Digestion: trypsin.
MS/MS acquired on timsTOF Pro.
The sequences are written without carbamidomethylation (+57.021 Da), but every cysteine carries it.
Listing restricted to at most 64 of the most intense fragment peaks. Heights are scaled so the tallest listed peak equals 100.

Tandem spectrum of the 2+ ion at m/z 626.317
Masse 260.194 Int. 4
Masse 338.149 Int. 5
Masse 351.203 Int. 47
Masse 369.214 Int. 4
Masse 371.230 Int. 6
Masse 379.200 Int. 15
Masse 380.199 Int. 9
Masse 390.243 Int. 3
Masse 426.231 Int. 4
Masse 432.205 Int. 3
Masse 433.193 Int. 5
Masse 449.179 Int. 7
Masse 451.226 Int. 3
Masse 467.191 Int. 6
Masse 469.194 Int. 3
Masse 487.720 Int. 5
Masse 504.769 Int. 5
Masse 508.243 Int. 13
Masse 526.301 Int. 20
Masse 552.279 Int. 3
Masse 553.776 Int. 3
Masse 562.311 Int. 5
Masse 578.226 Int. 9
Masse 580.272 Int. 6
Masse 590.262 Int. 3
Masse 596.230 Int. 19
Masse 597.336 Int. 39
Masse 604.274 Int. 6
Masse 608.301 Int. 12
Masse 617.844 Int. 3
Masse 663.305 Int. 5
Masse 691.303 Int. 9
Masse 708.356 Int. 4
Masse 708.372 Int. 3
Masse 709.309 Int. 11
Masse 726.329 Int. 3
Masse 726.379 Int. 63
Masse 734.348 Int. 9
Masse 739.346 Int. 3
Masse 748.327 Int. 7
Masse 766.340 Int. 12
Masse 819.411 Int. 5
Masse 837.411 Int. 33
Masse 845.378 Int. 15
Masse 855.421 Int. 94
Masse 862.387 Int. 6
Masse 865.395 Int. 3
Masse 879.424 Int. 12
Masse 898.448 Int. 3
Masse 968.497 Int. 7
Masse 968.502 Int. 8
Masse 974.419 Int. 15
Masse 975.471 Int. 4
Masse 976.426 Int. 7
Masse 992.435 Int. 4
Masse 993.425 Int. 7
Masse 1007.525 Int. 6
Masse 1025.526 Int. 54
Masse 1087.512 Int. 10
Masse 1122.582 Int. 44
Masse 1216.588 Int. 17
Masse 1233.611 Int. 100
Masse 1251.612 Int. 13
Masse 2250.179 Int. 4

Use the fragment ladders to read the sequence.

At charge 2+, a precursor m/z of 626.317 gives a neutral mass of 1250.619 Da.

y ladder (C-terminus first), start = water + proton (19.018):
y2 260.194: +241.176 = maybe K + L/I; order not shown
y4 526.301: +266.107 = maybe E + H; order not shown
y5 597.336: +71.035 = A
y6 726.379: +129.043 = E
y7 855.421: +129.042 = E
y8 968.502: +113.081 = L/I
y9 1025.526: +57.024 = G
y10 1122.582: +97.056 = P
Beyond the last y ion, up to the whole peptide (MH+): 129.04 = E

Reading from the N-terminal end, the b series starts at a proton (1.007):
b(n) 726.329: +725.322 = a gap, left open
b(n) 992.435: +266.106 = maybe E + H; order not shown
The gap from the last b ion to the whole peptide (MH+, less water) is 241.18, which corresponds to maybe K + L/I; order not shown

Putting the steps together: EPGLEEA[266.106 Da][241.176 Da]. This is not a full sequence. Mass does not tell L from I, so L stands for either.

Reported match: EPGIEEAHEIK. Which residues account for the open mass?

266.106 Da is HE, whose residues add up to 266.102.
241.176 Da is IK, whose residues add up to 241.179.
Its calculated mass is 1250.614 Da, and the precursor gives 1250.619.

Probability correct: 0.99
Ion assignments: 855.421 -> y7; 726.379 -> y6; 1025.526 -> y9; 1122.582 -> y10; 597.336 -> y5; 837.411 -> y7-18; 526.301 -> y4; 974.419 -> b9-18; 379.200 -> b4-18; 845.378 -> b8-18; 508.243 -> b5-18; 1087.512 -> b10-18; 968.502 -> y8; 467.191 -> int EEAH; 1007.525 -> y9-18; 371.230 -> y3-18; 487.720 -> b9-18(2+); 260.194 -> y2; 992.435 -> b9; 708.372 -> y6-18; 726.329 -> b7; 432.205 -> b8(2+)